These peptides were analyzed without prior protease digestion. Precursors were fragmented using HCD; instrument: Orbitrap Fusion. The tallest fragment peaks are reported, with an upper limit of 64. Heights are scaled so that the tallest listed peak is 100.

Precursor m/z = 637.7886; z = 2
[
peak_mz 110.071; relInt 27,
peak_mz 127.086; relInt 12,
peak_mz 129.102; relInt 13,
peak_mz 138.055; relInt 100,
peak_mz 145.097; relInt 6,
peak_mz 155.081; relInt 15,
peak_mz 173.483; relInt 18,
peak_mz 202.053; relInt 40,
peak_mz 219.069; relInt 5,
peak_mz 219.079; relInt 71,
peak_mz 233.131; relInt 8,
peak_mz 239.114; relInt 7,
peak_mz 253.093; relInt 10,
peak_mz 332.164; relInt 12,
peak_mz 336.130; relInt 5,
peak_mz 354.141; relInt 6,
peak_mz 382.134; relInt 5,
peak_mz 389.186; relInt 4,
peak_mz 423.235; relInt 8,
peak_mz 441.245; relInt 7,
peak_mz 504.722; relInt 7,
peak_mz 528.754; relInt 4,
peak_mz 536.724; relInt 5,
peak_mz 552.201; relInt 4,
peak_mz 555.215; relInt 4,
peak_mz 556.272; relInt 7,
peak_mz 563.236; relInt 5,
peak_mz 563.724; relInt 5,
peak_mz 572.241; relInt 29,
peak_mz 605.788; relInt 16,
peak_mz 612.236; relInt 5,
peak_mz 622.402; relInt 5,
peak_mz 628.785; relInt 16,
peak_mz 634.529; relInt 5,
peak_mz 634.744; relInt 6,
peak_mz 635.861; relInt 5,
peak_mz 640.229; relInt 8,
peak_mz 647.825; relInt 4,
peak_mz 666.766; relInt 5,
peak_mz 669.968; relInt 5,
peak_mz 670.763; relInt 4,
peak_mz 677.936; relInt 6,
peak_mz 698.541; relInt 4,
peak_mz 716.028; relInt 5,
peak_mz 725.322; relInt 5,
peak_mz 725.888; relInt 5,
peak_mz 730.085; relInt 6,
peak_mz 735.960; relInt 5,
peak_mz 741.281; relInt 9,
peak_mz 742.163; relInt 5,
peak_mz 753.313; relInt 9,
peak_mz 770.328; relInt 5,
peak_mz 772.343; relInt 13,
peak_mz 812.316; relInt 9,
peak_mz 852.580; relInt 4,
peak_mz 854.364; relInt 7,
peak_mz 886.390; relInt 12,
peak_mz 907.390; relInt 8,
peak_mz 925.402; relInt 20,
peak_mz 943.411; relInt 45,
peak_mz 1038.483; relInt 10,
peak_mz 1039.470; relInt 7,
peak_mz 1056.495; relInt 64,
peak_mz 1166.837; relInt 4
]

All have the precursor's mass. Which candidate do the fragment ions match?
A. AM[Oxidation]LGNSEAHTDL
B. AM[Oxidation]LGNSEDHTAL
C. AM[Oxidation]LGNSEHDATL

B, namely AM[Oxidation]LGNSEDHTAL.

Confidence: 99%
Assignments:
H immonium 110.07
b2-CH4SO+ 155.08
b2+ 219.08
int. HT 239.11
int. DH 253.09
b3+ 332.16
int. DHT-H2O 336.13
int. DHT 354.14
int. EDH 382.13
b4+ 389.19
y4-H2O+ 423.24
y4+ 441.25
y10++ 528.75
b10++ 536.72
y5+ 556.27
b11-H2O++ 563.24
b11-NH3++ 563.72
b11++ 572.24
precursor-CH4SO++ 605.79
precursor-H2O++ 628.79
b8-CH4SO+ 770.33
y7+ 772.34
y8+ 886.39
b9-CH4SO+ 907.39
y9-H2O+ 925.40
y9+ 943.41
y10-H2O+ 1038.48
y10-NH3+ 1039.47
y10+ 1056.50